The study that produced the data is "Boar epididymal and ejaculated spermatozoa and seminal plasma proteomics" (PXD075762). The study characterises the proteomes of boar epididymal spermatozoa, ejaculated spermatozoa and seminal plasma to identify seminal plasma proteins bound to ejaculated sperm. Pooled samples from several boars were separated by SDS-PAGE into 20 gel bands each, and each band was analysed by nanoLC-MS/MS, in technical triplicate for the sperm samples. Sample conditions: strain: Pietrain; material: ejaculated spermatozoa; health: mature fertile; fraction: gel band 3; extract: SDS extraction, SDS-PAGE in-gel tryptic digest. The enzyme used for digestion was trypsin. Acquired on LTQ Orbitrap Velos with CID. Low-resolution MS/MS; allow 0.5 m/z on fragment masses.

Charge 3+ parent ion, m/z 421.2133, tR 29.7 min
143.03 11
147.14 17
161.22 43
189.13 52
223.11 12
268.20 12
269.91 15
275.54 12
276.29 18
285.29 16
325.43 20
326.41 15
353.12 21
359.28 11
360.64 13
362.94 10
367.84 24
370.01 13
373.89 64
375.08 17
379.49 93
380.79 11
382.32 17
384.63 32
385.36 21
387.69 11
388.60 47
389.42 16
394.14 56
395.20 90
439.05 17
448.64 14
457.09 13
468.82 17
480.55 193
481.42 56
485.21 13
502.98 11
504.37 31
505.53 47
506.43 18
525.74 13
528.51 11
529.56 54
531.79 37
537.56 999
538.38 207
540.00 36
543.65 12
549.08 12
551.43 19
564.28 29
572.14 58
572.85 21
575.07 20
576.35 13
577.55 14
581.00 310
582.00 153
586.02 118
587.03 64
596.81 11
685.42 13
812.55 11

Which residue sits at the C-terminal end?
Lysine (K).

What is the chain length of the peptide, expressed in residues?
Number of residues: 10.

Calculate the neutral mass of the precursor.
First m/z − 1.00728, then × 3: 1260.618 Da.

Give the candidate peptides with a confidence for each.
TSNFNM[Oxidation]YLKK (confidence 99%)

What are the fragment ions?
y7++ = 480.55; y8++ = 537.56; y9++ = 581.00; b2+ = 189.13; b5+ = 564.28; a2+ = 161.22